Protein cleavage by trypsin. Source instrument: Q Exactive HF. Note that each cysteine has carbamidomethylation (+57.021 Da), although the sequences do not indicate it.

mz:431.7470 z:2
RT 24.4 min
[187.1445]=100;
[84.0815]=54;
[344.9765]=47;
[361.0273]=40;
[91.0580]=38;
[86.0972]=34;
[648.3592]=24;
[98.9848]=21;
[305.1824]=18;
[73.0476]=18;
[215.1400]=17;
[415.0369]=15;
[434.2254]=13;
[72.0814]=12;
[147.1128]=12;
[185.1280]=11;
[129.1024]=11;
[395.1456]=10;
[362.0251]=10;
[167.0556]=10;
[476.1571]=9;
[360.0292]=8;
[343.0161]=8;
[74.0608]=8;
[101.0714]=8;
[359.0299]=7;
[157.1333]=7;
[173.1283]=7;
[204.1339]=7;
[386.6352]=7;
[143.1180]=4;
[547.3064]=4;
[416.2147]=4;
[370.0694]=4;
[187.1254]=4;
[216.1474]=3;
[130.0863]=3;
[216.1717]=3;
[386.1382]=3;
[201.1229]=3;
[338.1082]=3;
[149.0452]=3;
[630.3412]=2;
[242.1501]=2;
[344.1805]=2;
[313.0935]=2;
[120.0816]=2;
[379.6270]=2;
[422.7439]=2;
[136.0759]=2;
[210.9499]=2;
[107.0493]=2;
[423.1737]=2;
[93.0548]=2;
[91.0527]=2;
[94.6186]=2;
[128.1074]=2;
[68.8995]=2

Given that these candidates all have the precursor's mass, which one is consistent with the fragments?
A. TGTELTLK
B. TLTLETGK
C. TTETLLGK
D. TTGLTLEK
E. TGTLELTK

Choose B, TLTLETGK. b and y ions with a match: 1 for A, 7 for B, 2 for C, 1 for D and 1 for E.

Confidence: high
Peaks accounted for:
  74.0608 a1
  84.0815 immonium K-NH3
  86.0972 immonium L/I
  129.1024 y1-H2O
  130.0863 y1-NH3
  147.1128 y1
  187.1445 a2
  204.1339 y2
  215.1400 b2
  305.1824 y3
  344.1805 int(TLE)
  416.2147 y4-H2O
  422.7439 precursor-H2O++
  434.2254 y4
  547.3064 y5
  630.3412 y6-H2O
  648.3592 y6